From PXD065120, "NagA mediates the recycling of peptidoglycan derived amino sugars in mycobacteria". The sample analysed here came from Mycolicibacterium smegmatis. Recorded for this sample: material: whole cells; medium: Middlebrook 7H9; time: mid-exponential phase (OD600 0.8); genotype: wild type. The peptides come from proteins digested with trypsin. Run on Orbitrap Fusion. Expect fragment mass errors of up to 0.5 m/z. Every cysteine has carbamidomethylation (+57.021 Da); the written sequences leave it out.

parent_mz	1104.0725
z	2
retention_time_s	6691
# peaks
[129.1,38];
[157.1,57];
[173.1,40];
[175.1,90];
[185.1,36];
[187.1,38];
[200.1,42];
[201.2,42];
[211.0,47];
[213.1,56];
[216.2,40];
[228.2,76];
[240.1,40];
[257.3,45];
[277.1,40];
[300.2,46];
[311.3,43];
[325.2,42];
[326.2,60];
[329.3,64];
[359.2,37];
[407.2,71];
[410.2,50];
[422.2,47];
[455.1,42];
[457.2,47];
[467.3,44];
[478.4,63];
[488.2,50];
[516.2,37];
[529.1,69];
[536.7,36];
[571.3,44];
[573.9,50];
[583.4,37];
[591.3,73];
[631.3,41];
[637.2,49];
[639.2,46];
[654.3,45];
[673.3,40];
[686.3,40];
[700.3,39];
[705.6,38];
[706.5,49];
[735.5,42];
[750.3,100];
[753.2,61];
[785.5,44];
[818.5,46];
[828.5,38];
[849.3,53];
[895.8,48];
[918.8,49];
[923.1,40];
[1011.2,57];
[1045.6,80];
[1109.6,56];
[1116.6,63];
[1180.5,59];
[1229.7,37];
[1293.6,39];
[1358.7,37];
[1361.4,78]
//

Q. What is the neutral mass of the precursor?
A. 2206.130 Da, where the mass equals 2 times (m/z − 1.00728).

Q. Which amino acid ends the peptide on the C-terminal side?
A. Aspartate, D.

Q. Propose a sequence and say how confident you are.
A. LNTQQSLELAFLVAEM[+15.9949]LRD
Match probability: 99%

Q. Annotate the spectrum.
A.
a2: 200.1
b2: 228.2
b3: 329.3
b4: 457.2
b6-H2O: 654.3
y6: 750.3
b7: 785.5
y7: 849.3
y9: 1109.6
y10: 1180.5
y11: 1293.6
b12: 1358.7

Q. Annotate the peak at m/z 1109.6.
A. m/z 1109.6 is identified as y9, representing the last 9 residues (FLVAEMLRD), charge 1+.

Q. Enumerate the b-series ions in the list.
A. b2, b3, b4, b7 and b12.